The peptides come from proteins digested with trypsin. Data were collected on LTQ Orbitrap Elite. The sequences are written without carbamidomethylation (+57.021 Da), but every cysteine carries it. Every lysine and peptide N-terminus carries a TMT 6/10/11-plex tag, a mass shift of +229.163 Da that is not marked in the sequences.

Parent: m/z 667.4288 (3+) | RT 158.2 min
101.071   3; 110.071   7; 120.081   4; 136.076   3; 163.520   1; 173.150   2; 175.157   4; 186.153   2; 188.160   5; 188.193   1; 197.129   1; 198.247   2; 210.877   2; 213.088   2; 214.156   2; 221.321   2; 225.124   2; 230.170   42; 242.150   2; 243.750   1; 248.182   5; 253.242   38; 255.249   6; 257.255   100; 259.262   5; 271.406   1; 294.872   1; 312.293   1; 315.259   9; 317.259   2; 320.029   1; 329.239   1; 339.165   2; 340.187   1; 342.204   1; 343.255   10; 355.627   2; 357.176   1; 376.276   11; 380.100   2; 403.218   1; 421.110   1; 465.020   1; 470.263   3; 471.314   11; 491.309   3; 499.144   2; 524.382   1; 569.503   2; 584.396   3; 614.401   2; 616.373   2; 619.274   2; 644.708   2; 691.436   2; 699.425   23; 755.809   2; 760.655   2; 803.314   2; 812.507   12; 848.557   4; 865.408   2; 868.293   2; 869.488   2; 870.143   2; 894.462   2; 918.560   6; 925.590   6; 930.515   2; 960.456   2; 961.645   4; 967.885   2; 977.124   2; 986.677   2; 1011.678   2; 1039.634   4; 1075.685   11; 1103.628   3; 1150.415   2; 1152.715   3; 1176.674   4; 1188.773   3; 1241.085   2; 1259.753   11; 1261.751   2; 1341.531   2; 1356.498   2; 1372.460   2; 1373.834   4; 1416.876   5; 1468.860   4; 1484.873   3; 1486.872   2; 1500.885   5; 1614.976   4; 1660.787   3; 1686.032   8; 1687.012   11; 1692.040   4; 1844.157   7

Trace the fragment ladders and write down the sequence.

Precursor neutral mass is 1999.265 Da (m/z 667.4288, charge state 3+).

Starting from water plus a proton (19.018), the y series reads from the C-terminus:
y1 376.276: +357.258 = K(+229.16)
y2 491.309: +115.033 = perhaps D
y3 848.557: +357.248 = K(+229.16)
y4 961.645: +113.088 = L/I
y5 1075.685: +114.040 = N
y6 1188.773: +113.088 = L/I
y8 1416.876: +228.103 = a gap that may be D + L/I, or E + V, or M + P, or N + N (this step gives no order)
Mass difference, last y ion to MH+: 583.40 = an unresolved gap

b ladder, starting at 1.007 for a proton, read from the N-terminus:
b1 343.255: +342.248 = L/I with the terminal +229.16
b2 471.314: +128.059 = Q
b3 584.396: +113.082 = L/I
b4 699.425: +115.029 = D
b5 812.507: +113.082 = L/I
b6 925.590: +113.083 = L/I
b7 1039.634: +114.044 = N
b8 1152.715: +113.081 = L/I
From the last b ion to the whole peptide (MH+ - H2O): 829.55 = an unresolved gap

So far the sequence reads LQLDLLNLK<115.033>K, with masses in place of the unread parts. Mass does not tell L from I, so L stands for either.

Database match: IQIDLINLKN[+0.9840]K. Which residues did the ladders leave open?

Gap 115.033 -> N[+0.9840] (115.027)
The peptide's calculated mass is 1999.265 Da.

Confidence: 0.99
Explained peaks:
230.170  whole tag
699.425  b4
812.507  b5
471.314  b2
1075.685  y5
376.276  y1
343.255  b1
315.259  a1
925.590  b6
1416.876  y8
1039.634  b7
961.645  y4
848.557  y3
491.309  y2
1152.715  b8
584.396  b3
1188.773  y6
470.263  int. QIDL
101.071  imm. Q
357.176  int. QID
342.204  int. IDL